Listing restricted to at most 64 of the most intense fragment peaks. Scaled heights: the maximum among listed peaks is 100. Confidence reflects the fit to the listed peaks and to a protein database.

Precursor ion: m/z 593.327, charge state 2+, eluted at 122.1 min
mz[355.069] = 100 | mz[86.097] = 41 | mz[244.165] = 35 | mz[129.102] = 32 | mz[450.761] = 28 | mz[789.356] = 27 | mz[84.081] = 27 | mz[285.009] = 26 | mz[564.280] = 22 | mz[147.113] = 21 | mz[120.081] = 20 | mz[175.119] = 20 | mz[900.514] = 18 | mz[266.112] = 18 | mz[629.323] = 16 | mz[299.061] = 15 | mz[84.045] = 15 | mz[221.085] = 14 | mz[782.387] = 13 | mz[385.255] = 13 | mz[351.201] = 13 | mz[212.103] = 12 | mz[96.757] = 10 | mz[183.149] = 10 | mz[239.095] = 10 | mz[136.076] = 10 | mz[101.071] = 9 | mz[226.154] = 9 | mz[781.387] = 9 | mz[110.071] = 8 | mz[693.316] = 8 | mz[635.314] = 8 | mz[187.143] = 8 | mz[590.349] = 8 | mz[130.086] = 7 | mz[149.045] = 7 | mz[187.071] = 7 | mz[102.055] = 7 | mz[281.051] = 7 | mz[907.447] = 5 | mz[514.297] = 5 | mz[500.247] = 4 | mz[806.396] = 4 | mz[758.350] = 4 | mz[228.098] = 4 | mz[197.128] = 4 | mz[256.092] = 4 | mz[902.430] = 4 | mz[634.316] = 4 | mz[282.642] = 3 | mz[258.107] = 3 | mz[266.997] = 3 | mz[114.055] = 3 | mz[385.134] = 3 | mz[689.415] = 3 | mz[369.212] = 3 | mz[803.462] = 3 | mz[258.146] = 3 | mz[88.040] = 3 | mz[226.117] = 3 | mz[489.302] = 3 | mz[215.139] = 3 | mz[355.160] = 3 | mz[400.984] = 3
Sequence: ADVPNVTTIQK, probability 99%
Calculated mass: 1184.6401 Da; Intensity explained: 30%; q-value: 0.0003; Protein match: Coatomer subunit gamma (TRIADDRAFT_55337, B3RUL7); Protein positions: 563-573; Measured neutral mass: 1184.639 Da; Stretches of unproven order: A1-D2, T8-Q10
Matched peaks:
  84.045 Q-NH3 immonium
  84.081 K-NH3 immonium
  86.097 L/I immonium
  88.040 D immonium
  101.071 Q immonium
  129.102 y1-H2O+
  130.086 y1-NH3+
  147.113 y1+
  187.071 b2+
  258.146 a3+
  450.761 y8++
  489.302 y4+
  590.349 y5+
  689.415 y6+
  803.462 y7+
  900.514 y8+

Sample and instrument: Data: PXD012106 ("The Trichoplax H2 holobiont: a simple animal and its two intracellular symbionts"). The sample comes from Trichoplax sp. H2. The sample: material: whole animals. Protease used: trypsin. These are HCD spectra acquired on Q Exactive.